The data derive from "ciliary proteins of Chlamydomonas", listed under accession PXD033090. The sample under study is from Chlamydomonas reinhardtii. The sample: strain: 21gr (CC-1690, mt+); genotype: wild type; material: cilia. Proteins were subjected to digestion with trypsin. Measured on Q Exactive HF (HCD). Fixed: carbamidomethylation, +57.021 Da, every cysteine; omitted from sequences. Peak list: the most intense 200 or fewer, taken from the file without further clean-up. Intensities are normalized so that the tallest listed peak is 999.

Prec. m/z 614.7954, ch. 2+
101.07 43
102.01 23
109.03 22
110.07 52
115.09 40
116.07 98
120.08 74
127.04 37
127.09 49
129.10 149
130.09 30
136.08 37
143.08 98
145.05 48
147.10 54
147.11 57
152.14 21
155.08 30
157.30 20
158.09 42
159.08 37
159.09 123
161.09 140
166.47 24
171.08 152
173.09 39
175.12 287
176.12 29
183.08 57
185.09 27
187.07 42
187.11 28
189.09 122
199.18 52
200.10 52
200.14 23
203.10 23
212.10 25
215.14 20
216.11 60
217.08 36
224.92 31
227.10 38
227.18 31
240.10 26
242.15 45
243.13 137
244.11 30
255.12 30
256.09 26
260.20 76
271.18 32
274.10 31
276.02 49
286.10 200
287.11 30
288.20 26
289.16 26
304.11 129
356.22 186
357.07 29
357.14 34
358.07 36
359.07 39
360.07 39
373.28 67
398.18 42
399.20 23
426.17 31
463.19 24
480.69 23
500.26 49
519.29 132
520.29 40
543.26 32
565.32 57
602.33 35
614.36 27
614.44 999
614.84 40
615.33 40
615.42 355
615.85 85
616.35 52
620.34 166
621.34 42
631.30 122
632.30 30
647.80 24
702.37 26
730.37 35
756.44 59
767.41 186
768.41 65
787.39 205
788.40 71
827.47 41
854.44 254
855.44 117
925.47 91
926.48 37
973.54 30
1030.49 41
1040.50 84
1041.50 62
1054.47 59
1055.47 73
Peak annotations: 120.08 [immonium F] | 158.09 [y1-NH3] | 161.09 [a2] | 171.08 [b2-H2O] | 175.12 [y1] | 176.12 [y1 M+1] | 189.09 [b2] | 256.09 [internal DAS-H2O] | 271.18 [y2-NH3] | 274.10 [internal DAS] | 286.10 [b3-H2O] | 287.11 [b3-H2O M+1] | 288.20 [y2] | 304.11 [b3] | 357.14 [b4-H2O] | 519.29 [y5] | 602.33 [y6-H2O] | 620.34 [y6] | 621.34 [y6 M+1] | 767.41 [y7] | 768.41 [y7 M+1] | 854.44 [y8] | 855.44 [y8 M+1] | 925.47 [y9] | 926.48 [y9 M+1] | 1040.50 [y10] | 1041.50 [y10 M+1] | 1054.47 [b11] | 1055.47 [b11 M+1]
Candidate peptides:
1. STDASFTGSSLR | firm, 99%
Modified residues: none; Matched intensity: 35%; Cleavages seen: 8 of 11; Protein: Uncharacterized protein (CHLRE_02g147750v5, A0A2K3E3S5); Residues: 116-127; Measured neutral mass: 1227.576 Da; Order not fixed by the main ion series: S1-T2, G8-S10
Probably mixed in: EAGWGVMTSHR (2+), giving 500.26 [y4] | 631.30 [y5] | 730.37 [y6] | 787.39 [y7] | 1030.49 [y9]